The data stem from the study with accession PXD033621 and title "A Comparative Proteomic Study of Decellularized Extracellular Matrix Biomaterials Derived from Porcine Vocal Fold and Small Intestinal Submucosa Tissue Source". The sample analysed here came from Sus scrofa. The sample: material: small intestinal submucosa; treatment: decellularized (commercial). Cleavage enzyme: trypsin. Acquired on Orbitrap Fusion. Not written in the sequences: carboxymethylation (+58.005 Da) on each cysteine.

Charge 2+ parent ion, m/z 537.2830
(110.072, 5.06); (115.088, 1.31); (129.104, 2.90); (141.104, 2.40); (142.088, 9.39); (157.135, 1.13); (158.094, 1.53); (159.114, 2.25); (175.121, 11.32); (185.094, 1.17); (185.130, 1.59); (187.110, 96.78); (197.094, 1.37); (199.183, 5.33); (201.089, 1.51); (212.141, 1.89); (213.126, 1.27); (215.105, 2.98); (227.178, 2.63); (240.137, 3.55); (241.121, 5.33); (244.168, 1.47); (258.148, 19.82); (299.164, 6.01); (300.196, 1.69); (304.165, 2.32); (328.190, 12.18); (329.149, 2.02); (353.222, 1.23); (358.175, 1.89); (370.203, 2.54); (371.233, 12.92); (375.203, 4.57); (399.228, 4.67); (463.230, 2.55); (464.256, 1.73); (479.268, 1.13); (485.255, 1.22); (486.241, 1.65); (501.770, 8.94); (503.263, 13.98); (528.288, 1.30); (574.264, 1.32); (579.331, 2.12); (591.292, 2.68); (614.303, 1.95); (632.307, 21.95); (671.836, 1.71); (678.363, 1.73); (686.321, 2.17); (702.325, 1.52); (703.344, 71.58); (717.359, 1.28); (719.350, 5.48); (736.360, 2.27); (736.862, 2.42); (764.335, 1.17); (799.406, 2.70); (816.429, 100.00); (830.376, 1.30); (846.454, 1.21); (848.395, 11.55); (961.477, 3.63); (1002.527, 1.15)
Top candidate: LGSVDVQAER - 0.99
Elemental formula: C44H76N14O17 | Theoretical neutral mass: 1072.5513 Da | Precursor mass error: +0.1 ppm | Bond coverage: 6 of 9 | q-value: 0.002 | Stretches of unproven order: L1-S3, D5-V6
Fragment annotation: [(158.094, "y1-NH3"), (175.121, "y1"), (240.137, "b3-H2O"), (258.148, "b3"), (304.165, "y2"), (329.149, "int. QAE"), (358.175, "y3-NH3"), (375.203, "y3"), (485.255, "y4-H2O"), (486.241, "y4-NH3"), (503.263, "y4"), (528.288, "prec-H2O^2"), (717.359, "y6"), (799.406, "y7-NH3"), (816.429, "y7")]